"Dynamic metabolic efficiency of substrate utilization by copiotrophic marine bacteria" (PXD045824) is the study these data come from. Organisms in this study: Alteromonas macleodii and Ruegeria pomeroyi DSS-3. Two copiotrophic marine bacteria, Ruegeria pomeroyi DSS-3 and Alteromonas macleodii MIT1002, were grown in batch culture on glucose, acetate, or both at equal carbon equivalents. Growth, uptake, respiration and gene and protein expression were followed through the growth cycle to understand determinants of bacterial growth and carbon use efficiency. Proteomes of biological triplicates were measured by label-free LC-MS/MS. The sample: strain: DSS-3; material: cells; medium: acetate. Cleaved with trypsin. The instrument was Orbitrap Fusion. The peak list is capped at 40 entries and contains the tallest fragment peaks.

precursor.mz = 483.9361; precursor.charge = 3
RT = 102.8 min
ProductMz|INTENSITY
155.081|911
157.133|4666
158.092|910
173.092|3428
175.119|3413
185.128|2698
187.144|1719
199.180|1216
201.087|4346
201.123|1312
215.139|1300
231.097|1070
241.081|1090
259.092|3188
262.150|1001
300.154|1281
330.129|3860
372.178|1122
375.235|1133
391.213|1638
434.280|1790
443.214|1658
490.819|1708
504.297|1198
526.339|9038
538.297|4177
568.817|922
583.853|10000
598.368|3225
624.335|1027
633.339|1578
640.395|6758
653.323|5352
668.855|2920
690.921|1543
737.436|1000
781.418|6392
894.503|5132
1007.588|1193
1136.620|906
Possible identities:
- LAEEIIKDYLSR (very strong, 99%)
Mods: none; Chemical formula: C65H108N16O21; Precursor mass error: -0.7 ppm; Explained intensity: 62%; Bond coverage: 11 of 11; Taxon: Ruegeria pomeroyi; Order taken from the database: none
Assignments: 157.133 = a2, 158.092 = y1-NH3, 173.092 = internal AE-CO, 175.119 = y1, 185.128 = b2, 201.087 = internal AE, 201.123 = internal LS, 231.097 = internal EE-CO, 241.081 = internal EE-H2O, 259.092 = internal EE, 262.150 = y2, 330.129 = internal AEE, 372.178 = internal EEI, 375.235 = y3, 391.213 = y6++, 443.214 = b4, 504.297 = y8++, 538.297 = y4, 568.817 = y9++, 624.335 = y10-H2O++, 633.339 = y10++, 653.323 = y5, 668.855 = y11++, 781.418 = y6, 894.503 = y7, 1007.588 = y8, 1136.620 = y9